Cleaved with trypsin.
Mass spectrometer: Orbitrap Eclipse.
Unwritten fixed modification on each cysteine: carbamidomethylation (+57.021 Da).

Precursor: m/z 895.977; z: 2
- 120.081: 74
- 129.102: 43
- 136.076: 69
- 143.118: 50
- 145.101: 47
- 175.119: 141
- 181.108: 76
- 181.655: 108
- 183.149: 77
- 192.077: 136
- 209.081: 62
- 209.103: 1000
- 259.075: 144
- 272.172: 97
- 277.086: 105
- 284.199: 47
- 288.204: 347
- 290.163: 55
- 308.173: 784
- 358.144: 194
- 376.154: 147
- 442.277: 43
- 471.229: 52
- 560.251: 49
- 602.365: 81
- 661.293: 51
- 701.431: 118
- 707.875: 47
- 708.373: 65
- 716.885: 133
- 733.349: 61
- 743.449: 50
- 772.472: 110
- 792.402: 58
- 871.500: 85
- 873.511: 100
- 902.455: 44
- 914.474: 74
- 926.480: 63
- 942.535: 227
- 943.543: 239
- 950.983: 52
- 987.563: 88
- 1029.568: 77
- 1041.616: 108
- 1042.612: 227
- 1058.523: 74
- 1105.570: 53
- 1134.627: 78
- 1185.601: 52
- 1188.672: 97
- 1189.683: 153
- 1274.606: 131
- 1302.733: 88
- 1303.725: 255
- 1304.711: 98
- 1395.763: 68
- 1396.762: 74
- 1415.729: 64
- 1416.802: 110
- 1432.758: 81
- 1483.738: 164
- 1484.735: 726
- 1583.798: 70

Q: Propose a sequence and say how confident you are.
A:
1. EM[+15.9949]VLNFVAQTSLGLPR (99%)

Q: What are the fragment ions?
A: y9 13C at 943.543; y9 at 942.535; b3-H2O at 358.144; b3 at 376.154; b2-H2O at 259.075; y1 at 175.119; y10 at 1041.616; b2 at 277.086; y11 at 1188.672; y2 at 272.172; y12 at 1302.733; y8 at 871.500; imm F at 120.081; b4-H2O at 471.229; y7 at 743.449; b8-H2O at 902.455; y4 at 442.277